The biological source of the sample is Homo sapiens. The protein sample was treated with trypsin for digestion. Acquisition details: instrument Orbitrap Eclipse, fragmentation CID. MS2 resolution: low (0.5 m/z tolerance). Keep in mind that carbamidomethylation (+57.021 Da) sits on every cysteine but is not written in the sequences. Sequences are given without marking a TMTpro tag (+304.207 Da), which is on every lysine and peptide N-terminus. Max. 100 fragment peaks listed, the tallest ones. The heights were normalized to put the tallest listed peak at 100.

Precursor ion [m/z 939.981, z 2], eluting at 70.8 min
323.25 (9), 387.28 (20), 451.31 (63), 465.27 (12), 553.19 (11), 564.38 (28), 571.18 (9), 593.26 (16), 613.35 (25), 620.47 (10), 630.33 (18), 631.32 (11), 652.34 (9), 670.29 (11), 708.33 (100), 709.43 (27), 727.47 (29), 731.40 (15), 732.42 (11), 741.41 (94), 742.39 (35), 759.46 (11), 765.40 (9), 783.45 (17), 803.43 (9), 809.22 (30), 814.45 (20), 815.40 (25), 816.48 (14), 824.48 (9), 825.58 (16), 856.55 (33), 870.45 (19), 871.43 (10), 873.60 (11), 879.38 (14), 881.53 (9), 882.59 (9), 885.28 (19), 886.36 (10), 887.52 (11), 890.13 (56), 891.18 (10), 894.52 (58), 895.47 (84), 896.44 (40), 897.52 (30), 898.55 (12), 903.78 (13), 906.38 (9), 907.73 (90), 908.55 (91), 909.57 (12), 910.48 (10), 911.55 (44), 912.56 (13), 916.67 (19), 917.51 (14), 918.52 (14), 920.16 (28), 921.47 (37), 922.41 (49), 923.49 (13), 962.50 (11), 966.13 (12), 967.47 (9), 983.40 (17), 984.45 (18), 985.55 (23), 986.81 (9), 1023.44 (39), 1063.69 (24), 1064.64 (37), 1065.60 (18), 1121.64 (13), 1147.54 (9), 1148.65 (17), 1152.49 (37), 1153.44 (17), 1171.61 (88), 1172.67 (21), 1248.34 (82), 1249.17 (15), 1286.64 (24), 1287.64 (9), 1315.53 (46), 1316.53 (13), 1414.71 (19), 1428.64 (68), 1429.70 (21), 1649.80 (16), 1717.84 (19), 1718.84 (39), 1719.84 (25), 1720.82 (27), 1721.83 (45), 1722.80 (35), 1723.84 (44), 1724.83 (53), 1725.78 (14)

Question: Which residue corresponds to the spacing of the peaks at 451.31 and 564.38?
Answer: The residue mass of leucine or isoleucine (L/I) is 113.08, which matches the gap of 113.07.

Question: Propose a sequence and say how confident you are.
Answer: CGADWEEYIK
Confidence: 99%

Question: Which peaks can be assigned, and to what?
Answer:
451.31,y1
465.27,b1
564.38,y2
593.26,b3
708.33,b4
727.47,y3
856.55,y4
894.52,b5
985.55,y5
1023.44,b6
1152.49,b7
1153.44,b7 M+1
1171.61,y6
1172.67,y6 M+1
1286.64,y7
1287.64,y7 M+1
1315.53,b8
1316.53,b8 M+1
1414.71,y9
1428.64,b9
1429.70,b9 M+1

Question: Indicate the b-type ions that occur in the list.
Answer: b1, b3, b4, b5, b6, b7, b8 and b9.

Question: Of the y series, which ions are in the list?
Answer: y1, y2, y3, y4, y5, y6, y7 and y9.

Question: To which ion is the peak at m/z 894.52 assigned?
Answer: m/z 894.52 is assigned as b5, that is, the first 5 residues (CGADW), charge 1+.

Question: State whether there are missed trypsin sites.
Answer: No missed cleavages.